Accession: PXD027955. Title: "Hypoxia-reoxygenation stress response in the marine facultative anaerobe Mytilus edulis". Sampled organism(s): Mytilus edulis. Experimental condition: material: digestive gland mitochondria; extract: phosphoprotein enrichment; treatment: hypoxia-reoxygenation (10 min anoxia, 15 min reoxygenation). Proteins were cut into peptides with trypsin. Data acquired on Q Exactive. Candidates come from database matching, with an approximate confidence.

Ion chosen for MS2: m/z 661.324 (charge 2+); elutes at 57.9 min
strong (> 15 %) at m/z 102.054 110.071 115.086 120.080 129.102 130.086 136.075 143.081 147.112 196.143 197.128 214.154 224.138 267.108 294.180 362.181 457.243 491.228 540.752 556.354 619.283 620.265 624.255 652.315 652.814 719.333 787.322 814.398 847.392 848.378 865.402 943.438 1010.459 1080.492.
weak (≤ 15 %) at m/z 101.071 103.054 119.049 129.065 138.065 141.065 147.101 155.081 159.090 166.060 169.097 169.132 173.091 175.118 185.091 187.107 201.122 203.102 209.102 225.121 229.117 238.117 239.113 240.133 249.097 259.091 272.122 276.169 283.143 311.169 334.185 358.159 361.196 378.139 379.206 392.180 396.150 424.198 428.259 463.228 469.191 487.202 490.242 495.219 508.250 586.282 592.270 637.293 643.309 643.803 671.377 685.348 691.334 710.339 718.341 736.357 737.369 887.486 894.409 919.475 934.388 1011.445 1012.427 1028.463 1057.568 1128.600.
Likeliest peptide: QLHEEVEYFK
Confidence: 0.99
Modified residues: none
Theoretical neutral mass: 1320.6350 Da
Intensity explained: 75%
Bonds covered: 8 of 9
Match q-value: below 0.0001
Residues whose order the peaks leave open: Q1-L2
Fragment matches:
101.071	a1
102.054	immonium E
110.071	immonium H
120.080	immonium F
129.102	y1-H2O
130.086	y1-NH3
136.075	immonium Y
147.112	y1
201.122	int(EV-CO)
214.154	a2
224.138	b2-H2O
225.121	b2-NH3
229.117	int(EV)
239.113	int(HE-CO)
249.097	int(HE-H2O)
259.091	int(EE)
267.108	int(HE)
276.169	y2-H2O
294.180	y2
358.159	int(EEV)
361.196	b3-H2O
362.181	b3-NH3
378.139	int(HEE-H2O)
379.206	b3
392.180	int(VEY)
396.150	int(HEE)
424.198	b7-H2O++
457.243	y3
487.202	int(EEVE)
490.242	b4-H2O
491.228	b4-NH3
495.219	int(HEEV)
508.250	b4
540.752	y8++
586.282	y4
619.283	b5-H2O
620.265	b5-NH3
637.293	b5
652.315	parent-H2O++
652.814	parent-NH3++
685.348	y5
718.341	b6-H2O
719.333	b6-NH3
736.357	b6
814.398	y6
847.392	b7-H2O
848.378	b7-NH3
865.402	b7
943.438	y7
1010.459	b8-H2O
1011.445	b8-NH3
1028.463	b8
1080.492	y8